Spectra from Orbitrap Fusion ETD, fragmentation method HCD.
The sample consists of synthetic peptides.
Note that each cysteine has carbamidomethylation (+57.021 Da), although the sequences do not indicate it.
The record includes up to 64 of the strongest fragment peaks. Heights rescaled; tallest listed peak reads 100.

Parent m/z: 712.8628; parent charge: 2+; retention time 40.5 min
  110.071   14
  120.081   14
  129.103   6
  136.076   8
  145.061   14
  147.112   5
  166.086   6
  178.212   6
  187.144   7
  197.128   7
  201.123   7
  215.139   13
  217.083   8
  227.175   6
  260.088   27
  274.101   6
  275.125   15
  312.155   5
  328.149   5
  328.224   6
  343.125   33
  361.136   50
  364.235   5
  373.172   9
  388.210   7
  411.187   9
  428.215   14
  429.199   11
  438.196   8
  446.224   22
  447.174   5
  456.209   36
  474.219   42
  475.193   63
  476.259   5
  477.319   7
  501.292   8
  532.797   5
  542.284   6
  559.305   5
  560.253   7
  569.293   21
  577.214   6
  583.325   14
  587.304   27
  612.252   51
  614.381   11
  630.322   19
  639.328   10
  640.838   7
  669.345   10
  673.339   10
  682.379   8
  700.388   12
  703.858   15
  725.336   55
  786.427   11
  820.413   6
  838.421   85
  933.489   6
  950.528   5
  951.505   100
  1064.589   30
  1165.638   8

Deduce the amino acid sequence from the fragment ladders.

In neutral form, the 2+ precursor at m/z 712.8628 has a mass of 1423.711 Da.

y ions in order from the C-terminus, measured from water plus a proton (19.018):
y1 166.086: +147.068 = F
y 475.193: +309.107 = residues not identified by this step
y 612.252: +137.059 = H
y 725.336: +113.084 = L/I
y 838.421: +113.085 = L/I
y 951.505: +113.084 = L/I
y 1064.589: +113.084 = L/I
y 1165.638: +101.049 = T
Whole peptide (MH+) minus the last y ion: 259.08 = a gap that fits C(+57.02) + V, or M + Q (order open)

b ions, from the N-terminus, starting at a proton (1.007):
b2 145.061: +144.054 = a gap that fits G + S (order open)
b3 260.088: +115.027 = D
b4 361.136: +101.048 = T
b5 474.219: +113.083 = L/I
b6 587.304: +113.085 = L/I
b7 700.388: +113.084 = L/I
b9 950.528: +250.140 = a gap that fits H + L/I (order open)

Partial sequence: <gap 144.054>DTLLLLH<gap 309.107>F. I and L are not distinguished.

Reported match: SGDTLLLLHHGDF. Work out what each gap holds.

- SG: calculated 144.053, observed 144.054
- HGD: calculated 309.107, observed 309.107
The whole peptide comes to 1423.710 Da, against 1423.711 measured.

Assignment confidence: 99%
Fragment matches:
  166.086 y(1)
  475.193 y(4)
  612.252 y(5)
  725.336 y(6)
  838.421 y(7)
  951.505 y(8)
  476.259 y(8)(2+)
  1064.589 y(9)
  532.797 y(9)(2+)
  1165.638 y(10)
  583.325 y(10)(2+)
  640.838 y(11)(2+)
  669.345 y(12)(2+)
  145.061 b(2)
  260.088 b(3)
  361.136 b(4)
  474.219 b(5)
  587.304 b(6)
  700.388 b(7)
  950.528 b(9)
  630.322 b(12)(2+)
  820.413 y(7)-H2O
  933.489 y(8)-H2O
  343.125 b(4)-H2O
  456.209 b(5)-H2O
  569.293 b(6)-H2O
  682.379 b(7)-H2O
  446.224 a(5)
  559.305 a(6)
  703.858 p-H2O(2+)
  187.144 TL-CO internal
  197.128 TL-H2O internal
  215.139 TL internal
  217.083 DT internal
  227.175 LL internal
  274.101 GDT internal
  275.125 HH internal
  328.224 TLL internal
  364.235 LLH internal
  388.210 LHH internal
  447.174 HHGD internal
  477.319 LLLH internal
  501.292 LLHH internal
  110.071 immonium H
  120.081 immonium F